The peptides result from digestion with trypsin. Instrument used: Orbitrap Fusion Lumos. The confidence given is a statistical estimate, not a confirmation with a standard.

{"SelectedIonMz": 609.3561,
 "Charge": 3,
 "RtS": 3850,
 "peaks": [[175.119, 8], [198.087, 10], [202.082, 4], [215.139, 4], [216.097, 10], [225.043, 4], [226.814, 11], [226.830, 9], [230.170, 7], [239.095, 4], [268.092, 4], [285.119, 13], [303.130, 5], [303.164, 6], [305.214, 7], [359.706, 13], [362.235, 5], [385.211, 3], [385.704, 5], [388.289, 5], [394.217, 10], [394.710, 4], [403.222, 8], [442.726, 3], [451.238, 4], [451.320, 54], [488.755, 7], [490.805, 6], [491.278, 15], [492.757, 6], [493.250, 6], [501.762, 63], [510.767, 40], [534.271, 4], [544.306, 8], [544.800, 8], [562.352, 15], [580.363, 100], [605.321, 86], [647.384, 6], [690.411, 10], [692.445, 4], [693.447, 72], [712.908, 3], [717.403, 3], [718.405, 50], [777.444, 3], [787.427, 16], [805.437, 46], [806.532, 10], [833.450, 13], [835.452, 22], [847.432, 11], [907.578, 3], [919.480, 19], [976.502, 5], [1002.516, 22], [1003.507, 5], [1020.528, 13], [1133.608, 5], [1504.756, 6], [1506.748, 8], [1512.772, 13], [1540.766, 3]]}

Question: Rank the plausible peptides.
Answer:
1) (tmtpro)-GENLSNTLIEK(tmtpro) (very high)

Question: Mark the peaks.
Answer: internal NT-H2O = 198.087 | internal SN = 202.082 | internal TL = 215.139 | internal NT = 216.097 | internal SNT-H2O = 285.119 | internal SNT = 303.130 | cleaved tag = 305.214 | b1+ = 362.235 | y1+ = 451.320 | b2+ = 491.278 | y2-H2O+ = 562.352 | y2+ = 580.363 | b3+ = 605.321 | a4+ = 690.411 | y3+ = 693.447 | b4+ = 718.405 | a5+ = 777.444 | b5-H2O+ = 787.427 | b5+ = 805.437 | y4+ = 806.532 | y5+ = 907.578 | b6+ = 919.480 | b7-H2O+ = 1002.516 | b7-NH3+ = 1003.507 | b7+ = 1020.528 | b8+ = 1133.608